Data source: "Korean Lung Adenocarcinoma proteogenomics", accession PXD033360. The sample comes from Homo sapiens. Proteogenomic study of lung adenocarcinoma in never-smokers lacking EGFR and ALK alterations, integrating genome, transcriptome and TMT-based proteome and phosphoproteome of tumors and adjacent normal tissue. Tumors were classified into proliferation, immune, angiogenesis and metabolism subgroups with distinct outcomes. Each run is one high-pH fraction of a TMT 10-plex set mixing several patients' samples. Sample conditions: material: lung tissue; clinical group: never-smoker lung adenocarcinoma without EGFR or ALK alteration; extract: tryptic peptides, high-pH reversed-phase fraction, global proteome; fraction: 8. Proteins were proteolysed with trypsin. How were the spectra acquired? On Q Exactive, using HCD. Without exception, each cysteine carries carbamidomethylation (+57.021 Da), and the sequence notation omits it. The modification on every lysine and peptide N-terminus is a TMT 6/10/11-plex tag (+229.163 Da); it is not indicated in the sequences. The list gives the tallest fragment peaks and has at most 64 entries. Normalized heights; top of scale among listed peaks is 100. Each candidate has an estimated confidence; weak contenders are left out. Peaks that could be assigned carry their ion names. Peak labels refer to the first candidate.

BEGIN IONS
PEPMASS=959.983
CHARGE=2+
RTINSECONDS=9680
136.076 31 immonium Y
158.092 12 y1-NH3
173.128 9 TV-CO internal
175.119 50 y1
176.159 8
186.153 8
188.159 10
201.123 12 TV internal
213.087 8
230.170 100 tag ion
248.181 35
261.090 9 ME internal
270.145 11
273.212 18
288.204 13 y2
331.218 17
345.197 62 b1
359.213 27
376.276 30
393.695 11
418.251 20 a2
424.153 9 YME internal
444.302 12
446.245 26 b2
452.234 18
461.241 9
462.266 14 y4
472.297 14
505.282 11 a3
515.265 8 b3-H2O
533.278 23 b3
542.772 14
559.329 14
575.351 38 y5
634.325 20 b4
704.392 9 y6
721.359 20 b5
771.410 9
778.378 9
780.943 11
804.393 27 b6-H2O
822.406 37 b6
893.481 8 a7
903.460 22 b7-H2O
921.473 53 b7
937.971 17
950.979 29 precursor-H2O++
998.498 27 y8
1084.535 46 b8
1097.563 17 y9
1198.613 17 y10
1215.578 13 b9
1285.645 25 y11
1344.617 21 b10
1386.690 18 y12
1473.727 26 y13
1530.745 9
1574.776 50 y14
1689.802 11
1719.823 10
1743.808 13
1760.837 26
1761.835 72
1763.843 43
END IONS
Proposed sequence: DTSTSTVYMELSSLR, near certain, 99%
PTMs: only the fixed ones
Monoisotopic mass: 1917.9556 Da
Cleavages seen: 13 of 14
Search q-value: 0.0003
Protein match: Immunoglobulin heavy variable 1-46 (IGHV1-46, P01743)
Position in protein: 92-106
Protein's organism: Homo sapiens
Precursor neutral mass: 1917.951 Da